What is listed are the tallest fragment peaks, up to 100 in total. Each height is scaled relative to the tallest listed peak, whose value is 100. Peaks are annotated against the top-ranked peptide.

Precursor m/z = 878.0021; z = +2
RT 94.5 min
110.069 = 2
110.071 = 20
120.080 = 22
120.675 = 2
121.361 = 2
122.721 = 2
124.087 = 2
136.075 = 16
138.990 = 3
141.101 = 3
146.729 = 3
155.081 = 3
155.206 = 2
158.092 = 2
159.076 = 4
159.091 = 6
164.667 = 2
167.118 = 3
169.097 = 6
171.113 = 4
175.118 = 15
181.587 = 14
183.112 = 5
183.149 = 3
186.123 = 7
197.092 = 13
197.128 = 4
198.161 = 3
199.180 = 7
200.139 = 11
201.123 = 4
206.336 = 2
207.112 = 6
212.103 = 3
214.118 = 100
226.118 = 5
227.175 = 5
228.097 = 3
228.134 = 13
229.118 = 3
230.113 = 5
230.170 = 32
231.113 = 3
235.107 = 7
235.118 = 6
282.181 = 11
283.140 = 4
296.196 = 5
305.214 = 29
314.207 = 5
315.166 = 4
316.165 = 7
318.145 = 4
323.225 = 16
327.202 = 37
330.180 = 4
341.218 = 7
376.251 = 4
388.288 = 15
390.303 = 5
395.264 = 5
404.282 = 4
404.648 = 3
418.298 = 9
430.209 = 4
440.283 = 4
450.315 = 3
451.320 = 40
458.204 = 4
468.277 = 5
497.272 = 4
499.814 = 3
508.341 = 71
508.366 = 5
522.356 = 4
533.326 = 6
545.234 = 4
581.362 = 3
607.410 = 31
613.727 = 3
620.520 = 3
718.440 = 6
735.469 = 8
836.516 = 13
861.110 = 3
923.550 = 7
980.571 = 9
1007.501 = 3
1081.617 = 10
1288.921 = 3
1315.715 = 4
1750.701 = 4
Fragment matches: 451.320 y1, 508.341 y2, 607.410 y3, 735.469 y4, 836.516 y5, 923.550 y6, 980.571 y7, 1081.617 y8, 1315.715 y10, 214.118 b2, 327.202 b3, 440.283 b4, 718.440 y4-NH3, 197.092 b2-NH3, 186.123 a2, 159.076 internal-TG, 183.112 internal-LS-H2O, 199.180 internal-LL-CO, 200.139 internal-NL-CO, 201.123 internal-LS, 207.112 internal-SF-CO, 212.103 internal-TQ-H2O, 227.175 internal-LL, 228.134 internal-NL, 230.113 internal-TQ, 235.107 internal-SF, 296.196 internal-LLS-H2O, 314.207 internal-LLS, 341.218 internal-NLL, 120.080 Imm-F, 305.214 whole tag
What it could be: {"VNLLSFTGSTQVGK(+304.21)": "99%"}
Mods: a TMTpro tag on K14; Precursor mass error: -0.1 ppm; Bond coverage: 11 of 13; Protein: Alpha-aminoadipic semialdehyde dehydrogenase (Aldh7a1, Q9DBF1); Species: Mus musculus

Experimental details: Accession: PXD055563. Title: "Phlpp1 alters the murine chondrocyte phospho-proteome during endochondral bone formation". The sample was sourced from Mus musculus. Sample details: material: chondrocytes; extract: total protein (unenriched); fraction: 02. Protease used: trypsin. Spectra from Orbitrap Fusion Lumos.